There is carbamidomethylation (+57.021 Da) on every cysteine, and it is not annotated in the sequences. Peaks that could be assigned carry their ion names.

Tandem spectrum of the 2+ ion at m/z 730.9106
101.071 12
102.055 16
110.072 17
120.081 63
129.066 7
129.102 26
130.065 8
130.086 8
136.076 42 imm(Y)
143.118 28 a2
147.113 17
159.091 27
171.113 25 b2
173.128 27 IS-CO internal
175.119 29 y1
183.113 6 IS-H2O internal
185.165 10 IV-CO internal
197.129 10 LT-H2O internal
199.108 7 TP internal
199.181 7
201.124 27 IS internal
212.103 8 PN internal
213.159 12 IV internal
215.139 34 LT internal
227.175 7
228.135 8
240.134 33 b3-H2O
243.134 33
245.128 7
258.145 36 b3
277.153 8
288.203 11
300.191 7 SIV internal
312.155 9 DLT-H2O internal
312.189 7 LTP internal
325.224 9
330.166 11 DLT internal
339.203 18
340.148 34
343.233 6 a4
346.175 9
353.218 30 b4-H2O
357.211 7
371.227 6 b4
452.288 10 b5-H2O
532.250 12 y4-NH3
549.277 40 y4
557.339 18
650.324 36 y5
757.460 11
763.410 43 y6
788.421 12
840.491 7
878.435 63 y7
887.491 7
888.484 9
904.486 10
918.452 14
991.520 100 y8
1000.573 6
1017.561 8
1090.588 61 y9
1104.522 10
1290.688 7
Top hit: GISIVLDLTPNYR (0.99)
Formula: C66H109N17O20
Calculated monoisotopic mass: 1459.8035 Da
Error: +2.2 ppm
Explained intensity: 62%
Backbone bonds with an ion: 9 of 12
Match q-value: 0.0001
From protein: Solute carrier family 3 member 2a (slc3a2a, F1QSI9)
Taxon: Danio rerio
Observed mass: 1459.807 Da
Residues the ladder does not order: G1-I2, P10-Y12

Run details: This sample is of Danio rerio origin. Sample details: material: larval heads. For digestion, trypsin was used. These spectra were measured on Q Exactive. Note that fragments of known charge are reported as if singly charged.